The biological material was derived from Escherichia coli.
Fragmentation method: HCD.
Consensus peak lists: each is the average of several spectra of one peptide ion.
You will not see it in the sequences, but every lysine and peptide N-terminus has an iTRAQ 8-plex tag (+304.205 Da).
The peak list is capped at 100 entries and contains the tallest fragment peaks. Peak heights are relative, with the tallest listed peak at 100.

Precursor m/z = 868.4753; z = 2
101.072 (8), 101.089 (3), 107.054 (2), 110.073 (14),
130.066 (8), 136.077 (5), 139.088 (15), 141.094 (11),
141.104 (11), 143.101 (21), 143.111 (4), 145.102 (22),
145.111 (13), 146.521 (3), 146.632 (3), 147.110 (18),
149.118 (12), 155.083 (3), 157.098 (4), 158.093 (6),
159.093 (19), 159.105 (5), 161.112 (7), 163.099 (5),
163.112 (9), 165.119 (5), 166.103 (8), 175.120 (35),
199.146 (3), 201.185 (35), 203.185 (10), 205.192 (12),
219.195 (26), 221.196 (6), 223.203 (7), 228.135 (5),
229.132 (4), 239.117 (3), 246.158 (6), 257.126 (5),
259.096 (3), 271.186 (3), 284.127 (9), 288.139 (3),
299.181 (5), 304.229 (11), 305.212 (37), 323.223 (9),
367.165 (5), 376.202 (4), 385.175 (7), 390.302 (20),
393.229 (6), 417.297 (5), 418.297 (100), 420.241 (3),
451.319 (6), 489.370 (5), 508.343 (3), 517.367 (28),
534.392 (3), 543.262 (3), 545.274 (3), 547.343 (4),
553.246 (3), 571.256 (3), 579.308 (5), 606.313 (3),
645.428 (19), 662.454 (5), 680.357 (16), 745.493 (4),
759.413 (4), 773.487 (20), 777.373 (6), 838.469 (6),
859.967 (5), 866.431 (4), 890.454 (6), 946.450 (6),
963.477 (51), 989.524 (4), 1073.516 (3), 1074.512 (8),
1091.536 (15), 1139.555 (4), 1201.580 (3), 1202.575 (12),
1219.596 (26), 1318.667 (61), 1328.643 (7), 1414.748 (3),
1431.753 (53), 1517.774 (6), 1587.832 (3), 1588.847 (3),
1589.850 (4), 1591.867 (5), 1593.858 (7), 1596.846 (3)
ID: IVQQPGETWFAR
Confidence in the match: confident, 99%
Modified residues: only the fixed ones
Explained intensity: 53%
Organism: Escherichia coli
Assignments:
  101.072 imm(Q)
  155.083 internal PG
  158.093 y1-NH3
  159.093 imm(W)
  175.120 y1
  228.135 internal VQ
  229.132 y2-NH3
  246.158 y2
  257.126 internal QQ
  284.127 internal PGE
  288.139 internal TW
  305.212 cleaved tag
  376.202 y3-NH3
  385.175 internal PGET
  390.302 a1
  393.229 y3
  418.297 b1
  489.370 a2
  517.367 b2
  571.256 internal PGETW
  579.308 y4
  645.428 b3
  680.357 y5
  745.493 a4
  773.487 b4
  859.967 parent-NH3++
  866.431 y7
  946.450 y8-NH3
  963.477 y8
  1073.516 y9-H2O
  1074.512 y9-NH3
  1091.536 y9
  1201.580 y10-H2O
  1202.575 y10-NH3
  1219.596 y10
  1318.667 y11